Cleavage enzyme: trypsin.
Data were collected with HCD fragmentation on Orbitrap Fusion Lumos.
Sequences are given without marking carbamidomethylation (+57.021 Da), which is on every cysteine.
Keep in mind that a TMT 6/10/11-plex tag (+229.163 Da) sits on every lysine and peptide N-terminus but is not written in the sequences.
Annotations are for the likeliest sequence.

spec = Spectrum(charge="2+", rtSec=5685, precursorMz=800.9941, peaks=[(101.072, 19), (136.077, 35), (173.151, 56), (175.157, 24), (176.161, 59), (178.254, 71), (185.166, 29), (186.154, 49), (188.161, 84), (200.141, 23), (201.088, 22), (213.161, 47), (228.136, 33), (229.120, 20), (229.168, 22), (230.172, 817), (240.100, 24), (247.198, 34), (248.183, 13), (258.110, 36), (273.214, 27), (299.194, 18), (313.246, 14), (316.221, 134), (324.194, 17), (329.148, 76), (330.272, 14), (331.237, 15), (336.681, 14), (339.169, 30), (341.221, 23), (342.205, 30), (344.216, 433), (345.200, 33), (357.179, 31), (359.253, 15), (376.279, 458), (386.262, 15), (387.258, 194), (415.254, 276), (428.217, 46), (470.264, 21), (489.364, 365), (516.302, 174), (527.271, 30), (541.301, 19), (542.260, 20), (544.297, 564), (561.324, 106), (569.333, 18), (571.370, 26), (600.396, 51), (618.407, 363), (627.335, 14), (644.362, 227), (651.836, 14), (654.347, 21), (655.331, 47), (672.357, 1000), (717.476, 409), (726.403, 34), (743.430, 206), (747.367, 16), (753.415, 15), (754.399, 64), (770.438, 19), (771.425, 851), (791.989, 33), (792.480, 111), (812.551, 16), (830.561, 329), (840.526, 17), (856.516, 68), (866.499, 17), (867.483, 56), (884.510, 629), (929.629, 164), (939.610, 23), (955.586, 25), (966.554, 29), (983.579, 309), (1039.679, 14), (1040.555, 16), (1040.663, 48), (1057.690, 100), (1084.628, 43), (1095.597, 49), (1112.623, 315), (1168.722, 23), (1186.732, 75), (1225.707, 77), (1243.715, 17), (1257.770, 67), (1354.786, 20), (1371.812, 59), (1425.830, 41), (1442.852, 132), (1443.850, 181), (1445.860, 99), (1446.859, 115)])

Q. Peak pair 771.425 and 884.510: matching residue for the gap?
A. Peak-to-peak difference 113.085; matches leucine or isoleucine (L/I), residue mass 113.084.

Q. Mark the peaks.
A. 376.28 -> y1 +K, 489.36 -> y2 +L, 618.41 -> y3 +E, 717.48 -> y4 +V, 830.56 -> y5 +I, 929.63 -> y6 +V, 1057.69 -> y7 +Q, 1186.73 -> y8 +E, 1257.77 -> y9 +A, 344.22 -> b1 +N, 415.25 -> b2 +A, 544.30 -> b3 +E, 672.36 -> b4 +Q, 771.43 -> b5 +V, 884.51 -> b6 +I, 983.58 -> b7 +V, 1112.62 -> b8 +E, 1225.71 -> b9 +L, 359.25 -> y1-NH3, 600.40 -> y3-H2O, 812.55 -> y5-H2O, 1039.68 -> y7-H2O, 1040.66 -> y7-NH3, 1168.72 -> y8-H2O, 527.27 -> b3-NH3, 654.35 -> b4-H2O, 655.33 -> b4-NH3, 753.42 -> b5-H2O, 754.40 -> b5-NH3, 866.50 -> b6-H2O, 867.48 -> b6-NH3, 966.55 -> b7-NH3, 1095.60 -> b8-NH3, 316.22 -> a1, 387.26 -> a2, 516.30 -> a3, 644.36 -> a4, 743.43 -> a5, 856.52 -> a6, 955.59 -> a7, 1084.63 -> a8, 791.99 -> precursor-H2O++, 792.48 -> precursor-NH3++, 185.17 -> VI-CO internal, 200.14 -> QV-CO internal, 201.09 -> AE internal, 213.16 -> VI internal, 228.14 -> QV internal, 229.12 -> VE internal, 240.10 -> EQ-H2O internal, 258.11 -> EQ internal, 324.19 -> IVE-H2O internal, 329.15 -> AEQ internal, 339.17 -> EQV-H2O internal, 341.22 -> QVI internal, 342.21 -> IVE internal, 357.18 -> EQV internal, 428.22 -> AEQV internal, 470.26 -> EQVI internal, 101.07 -> imm. Q, 230.17 -> whole tag

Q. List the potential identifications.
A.
* NAEQVIVELK (high, 99%)

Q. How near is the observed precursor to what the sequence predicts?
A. The error is +8.4 ppm relative to the theoretical m/z of 800.9874.